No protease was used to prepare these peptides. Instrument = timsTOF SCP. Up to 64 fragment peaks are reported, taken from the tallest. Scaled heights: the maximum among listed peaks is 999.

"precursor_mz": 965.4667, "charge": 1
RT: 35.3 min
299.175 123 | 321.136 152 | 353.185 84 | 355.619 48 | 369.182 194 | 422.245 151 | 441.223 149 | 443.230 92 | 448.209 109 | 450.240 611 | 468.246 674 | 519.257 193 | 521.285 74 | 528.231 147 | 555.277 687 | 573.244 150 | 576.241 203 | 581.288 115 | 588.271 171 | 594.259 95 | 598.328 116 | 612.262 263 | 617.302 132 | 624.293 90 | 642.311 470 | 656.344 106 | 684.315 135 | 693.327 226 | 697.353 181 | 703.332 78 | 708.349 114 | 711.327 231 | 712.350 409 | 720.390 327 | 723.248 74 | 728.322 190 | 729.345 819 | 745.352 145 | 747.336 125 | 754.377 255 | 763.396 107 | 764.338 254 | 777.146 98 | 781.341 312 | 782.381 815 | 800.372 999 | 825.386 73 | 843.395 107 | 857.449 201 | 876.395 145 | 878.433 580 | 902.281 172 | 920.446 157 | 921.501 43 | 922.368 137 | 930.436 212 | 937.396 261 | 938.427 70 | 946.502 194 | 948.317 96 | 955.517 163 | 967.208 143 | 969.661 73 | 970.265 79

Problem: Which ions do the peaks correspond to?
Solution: 684.315 [y7], 878.433 [y9], 369.182 [b4], 468.246 [b5], 555.277 [b6], 642.311 [b7], 729.345 [b8], 800.372 [b9], 450.240 [b5-18], 624.293 [b7-18], 711.327 [b8-18], 782.381 [b9-18]

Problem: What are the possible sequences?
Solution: SPPSVSSSAF (very high, 99%)

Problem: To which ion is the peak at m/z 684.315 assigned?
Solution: You are looking at y7 at m/z 684.315, which corresponds to the last 7 residues (SVSSSAF), charge 1+.

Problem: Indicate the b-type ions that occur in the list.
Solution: b4, b5, b6, b7, b8 and b9.

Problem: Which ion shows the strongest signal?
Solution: The ion observed at m/z 800.372 is b9. It represents the first 9 residues (SPPSVSSSA), charge 1+.